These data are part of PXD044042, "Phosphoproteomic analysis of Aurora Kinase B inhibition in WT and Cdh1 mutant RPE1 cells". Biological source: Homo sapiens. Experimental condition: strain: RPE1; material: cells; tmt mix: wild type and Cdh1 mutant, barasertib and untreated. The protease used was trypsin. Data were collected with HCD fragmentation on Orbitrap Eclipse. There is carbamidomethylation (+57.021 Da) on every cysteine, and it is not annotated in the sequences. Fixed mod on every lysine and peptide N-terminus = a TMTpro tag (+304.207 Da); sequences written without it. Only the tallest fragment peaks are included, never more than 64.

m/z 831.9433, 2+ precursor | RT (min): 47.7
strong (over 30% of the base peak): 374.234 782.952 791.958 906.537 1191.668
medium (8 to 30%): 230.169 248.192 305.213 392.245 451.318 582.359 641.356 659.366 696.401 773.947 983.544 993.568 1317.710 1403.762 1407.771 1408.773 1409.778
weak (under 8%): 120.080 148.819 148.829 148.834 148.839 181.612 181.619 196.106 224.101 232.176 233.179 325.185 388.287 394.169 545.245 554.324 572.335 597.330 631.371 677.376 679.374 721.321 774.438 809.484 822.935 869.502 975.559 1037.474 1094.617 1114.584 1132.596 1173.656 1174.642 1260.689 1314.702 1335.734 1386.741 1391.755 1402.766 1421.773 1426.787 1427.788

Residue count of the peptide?
Peptide length = 9 residues.

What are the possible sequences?
S(ph)PTSPLNMK - confident

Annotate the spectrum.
{"tag ion": 305.213, "int. PLN": 325.185, "y1": 451.318, "b3-H3PO4": 572.335, "y2": 582.359, "b4-H3PO4": 659.366, "y3-NH3": 679.374, "y3": 696.401, "precursor-H3PO4 2+": 782.952, "y4": 809.484, "precursor-H2O 2+": 822.935, "b6-H3PO4": 869.502, "y5": 906.537, "y6-H2O": 975.559, "b7-H3PO4": 983.544, "y6": 993.568, "y7": 1094.617, "b8-H3PO4": 1114.584, "y8-H2O": 1173.656, "y8-NH3": 1174.642, "y8": 1191.668}

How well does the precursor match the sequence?
A theoretical m/z of 831.9427 puts the error at +0.7 ppm.

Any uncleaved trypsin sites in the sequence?
No.

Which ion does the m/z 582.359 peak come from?
The peak at m/z 582.359 belongs to y2, i.e. the last 2 residues (MK), charge 1+.

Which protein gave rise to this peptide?
SWI/SNF-related matrix-associated actin-dependent regulator of chromatin subfamily A member 1 (SMARCA1, P28370), residues 116 to 124.